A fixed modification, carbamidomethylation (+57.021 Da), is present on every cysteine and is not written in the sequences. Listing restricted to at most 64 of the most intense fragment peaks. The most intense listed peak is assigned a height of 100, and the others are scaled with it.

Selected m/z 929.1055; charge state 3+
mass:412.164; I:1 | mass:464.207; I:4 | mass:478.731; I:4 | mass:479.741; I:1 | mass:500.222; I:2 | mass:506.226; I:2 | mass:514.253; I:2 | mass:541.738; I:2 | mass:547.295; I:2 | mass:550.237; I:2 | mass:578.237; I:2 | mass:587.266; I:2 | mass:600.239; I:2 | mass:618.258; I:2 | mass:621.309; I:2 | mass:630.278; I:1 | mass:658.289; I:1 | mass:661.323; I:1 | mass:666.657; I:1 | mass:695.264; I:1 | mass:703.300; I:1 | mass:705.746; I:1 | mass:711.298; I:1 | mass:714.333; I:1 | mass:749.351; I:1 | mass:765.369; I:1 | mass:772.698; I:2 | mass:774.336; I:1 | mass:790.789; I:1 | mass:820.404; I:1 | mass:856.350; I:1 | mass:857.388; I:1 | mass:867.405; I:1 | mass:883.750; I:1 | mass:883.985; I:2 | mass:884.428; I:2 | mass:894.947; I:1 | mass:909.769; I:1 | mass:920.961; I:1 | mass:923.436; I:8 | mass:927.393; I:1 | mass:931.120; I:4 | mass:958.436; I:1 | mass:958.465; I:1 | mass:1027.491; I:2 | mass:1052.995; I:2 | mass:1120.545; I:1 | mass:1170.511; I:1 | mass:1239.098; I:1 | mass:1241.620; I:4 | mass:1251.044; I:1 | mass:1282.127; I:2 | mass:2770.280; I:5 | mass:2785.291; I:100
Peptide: HSSGGSSGGAAAATASGMVTIAHASDGGGSIR
Posterior probability: 0.90
Lower-ranked matches: none found
Modifications: none | Calculated mass: 2784.2845 Da | Share of listed intensity explained: 69% | Source protein: Amidase family protein (CCNA_01384, A0A0H3C7T1) | Position in protein: 173-204 | Organism: Caulobacter vibrioides | Residues the ladder does not order: H1-S7, G8-A11, A13-T14, S16-V19, T20-I21, H23-S25, D26-R32
Labelled peaks: 2785.291 = prec, 923.436 = prec-NH3+++, 1241.620 = y13, 464.207 = b12++, 478.731 = y10++, 1027.491 = y11, 550.237 = b14++, 514.253 = y11++, 600.239 = b7, 621.309 = y13++, 856.350 = b11, 920.961 = y20-H2O++, 661.323 = y7, 1170.511 = b15, 927.393 = b12

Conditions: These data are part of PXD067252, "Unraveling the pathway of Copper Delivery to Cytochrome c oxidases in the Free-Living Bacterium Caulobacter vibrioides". The sample material stems from Caulobacter vibrioides NA1000. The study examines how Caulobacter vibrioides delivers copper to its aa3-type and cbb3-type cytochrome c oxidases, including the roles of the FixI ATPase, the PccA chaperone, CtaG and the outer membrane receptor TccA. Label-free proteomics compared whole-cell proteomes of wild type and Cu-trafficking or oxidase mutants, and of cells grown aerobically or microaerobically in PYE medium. Recorded for this sample: strain: NA1000; material: whole cells. Digestion was done with trypsin. Instrument used: timsTOF Pro.